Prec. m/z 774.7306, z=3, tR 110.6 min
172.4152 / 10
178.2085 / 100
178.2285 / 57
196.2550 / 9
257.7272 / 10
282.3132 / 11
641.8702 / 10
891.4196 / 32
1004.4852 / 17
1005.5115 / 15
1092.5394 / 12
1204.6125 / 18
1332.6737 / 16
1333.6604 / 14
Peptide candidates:
* VSSDFLDLIQSLLC(+57.02)GQK(+114.04)ER (confidence 60%)
Interpreted peaks:
y(6)+	891.4196
y(7)+	1004.4852
y(9)+	1204.6125
y(10)+	1332.6737

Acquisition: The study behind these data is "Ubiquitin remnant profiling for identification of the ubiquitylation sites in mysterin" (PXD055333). This sample is of Homo sapiens origin. Peptides were generated by digestion with trypsin. How were the spectra acquired? On Orbitrap Fusion Lumos, using HCD.